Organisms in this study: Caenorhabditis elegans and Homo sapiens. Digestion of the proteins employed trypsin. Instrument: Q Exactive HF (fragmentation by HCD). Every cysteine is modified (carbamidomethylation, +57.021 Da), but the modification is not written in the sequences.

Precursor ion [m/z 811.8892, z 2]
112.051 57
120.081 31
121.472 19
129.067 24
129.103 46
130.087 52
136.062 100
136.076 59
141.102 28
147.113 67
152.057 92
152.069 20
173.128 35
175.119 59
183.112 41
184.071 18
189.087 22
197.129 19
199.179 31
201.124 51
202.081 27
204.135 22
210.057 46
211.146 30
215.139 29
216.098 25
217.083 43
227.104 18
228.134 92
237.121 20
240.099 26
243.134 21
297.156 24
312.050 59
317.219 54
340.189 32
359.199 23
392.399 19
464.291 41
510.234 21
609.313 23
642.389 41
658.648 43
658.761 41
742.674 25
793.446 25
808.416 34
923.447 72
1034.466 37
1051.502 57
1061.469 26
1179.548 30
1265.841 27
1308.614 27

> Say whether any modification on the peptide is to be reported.
Nope.

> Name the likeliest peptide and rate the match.
LNSEQQDSQEFGLK
Confidence in the match: confident, 99%

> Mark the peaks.
* 120.081 = imm F
* 129.103 = y(1)-H2O
* 130.087 = y(1)-NH3
* 147.113 = y(1)
* 228.134 = b(2)
* 297.156 = b(3)-H2O
* 317.219 = y(3)
* 464.291 = y(4)
* 808.416 = y(7)
* 923.447 = y(8)
* 1034.466 = y(9)-NH3
* 1051.502 = y(9)
* 1179.548 = y(10)
* 1308.614 = y(11)

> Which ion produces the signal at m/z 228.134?
Peak m/z 228.134 -> b(2): the first 2 residues (LN), charge 1+.